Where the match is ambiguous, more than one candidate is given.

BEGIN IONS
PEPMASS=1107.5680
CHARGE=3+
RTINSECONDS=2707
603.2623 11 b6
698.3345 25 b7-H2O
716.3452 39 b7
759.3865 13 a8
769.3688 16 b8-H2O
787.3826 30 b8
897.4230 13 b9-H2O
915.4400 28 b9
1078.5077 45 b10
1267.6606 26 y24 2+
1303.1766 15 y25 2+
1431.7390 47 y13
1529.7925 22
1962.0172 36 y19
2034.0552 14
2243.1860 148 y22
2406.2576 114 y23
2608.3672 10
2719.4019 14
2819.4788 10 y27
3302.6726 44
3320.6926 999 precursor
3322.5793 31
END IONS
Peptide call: GLSDETLAQYPLAGGVFAVPVDVAGQPQHEVR
Certainty: probable, 90%
Chemical formula: C148H230N40O47
Calculated monoisotopic mass: 3319.6837 Da
Cleavages seen: 8 of 31
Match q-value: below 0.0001
Source protein: D-xylonolactone lactonase (xylC, Q9A9Z1)
Precursor neutral mass: 3319.682 Da

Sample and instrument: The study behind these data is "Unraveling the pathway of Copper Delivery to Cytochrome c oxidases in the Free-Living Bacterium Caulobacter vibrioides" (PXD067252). The sample originates from Caulobacter vibrioides NA1000. Sample details: strain: NA1000; material: whole cells. Protein digestion was performed with trypsin. Run on timsTOF Pro.